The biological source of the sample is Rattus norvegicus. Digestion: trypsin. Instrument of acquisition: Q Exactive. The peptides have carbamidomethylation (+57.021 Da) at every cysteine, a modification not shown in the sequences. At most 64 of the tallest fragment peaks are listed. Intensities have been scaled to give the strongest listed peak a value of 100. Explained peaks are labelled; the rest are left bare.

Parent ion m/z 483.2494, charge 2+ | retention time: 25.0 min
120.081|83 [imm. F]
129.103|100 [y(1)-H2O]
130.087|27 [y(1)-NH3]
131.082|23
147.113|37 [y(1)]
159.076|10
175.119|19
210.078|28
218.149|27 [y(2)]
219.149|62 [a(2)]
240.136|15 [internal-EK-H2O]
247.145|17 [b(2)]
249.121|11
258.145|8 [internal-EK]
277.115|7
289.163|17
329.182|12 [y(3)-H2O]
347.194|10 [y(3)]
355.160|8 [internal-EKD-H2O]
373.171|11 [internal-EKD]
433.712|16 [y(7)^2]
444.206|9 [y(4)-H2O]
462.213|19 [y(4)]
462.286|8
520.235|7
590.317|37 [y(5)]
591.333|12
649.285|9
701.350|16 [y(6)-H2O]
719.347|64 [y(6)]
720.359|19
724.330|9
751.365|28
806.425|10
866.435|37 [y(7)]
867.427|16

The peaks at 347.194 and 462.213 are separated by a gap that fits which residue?
Subtraction gives 115.019, which matches the residue mass of aspartate (D) (115.027).

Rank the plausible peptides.
VFEKDEAK (confidence 0.99)

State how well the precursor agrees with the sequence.
Calculated m/z 483.2506 implies an error of -2.4 ppm.

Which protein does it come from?
Titin (Ttn, A0A8I5ZUN3), residues 12176 to 12183 (not unique: other genes encoding it, 1).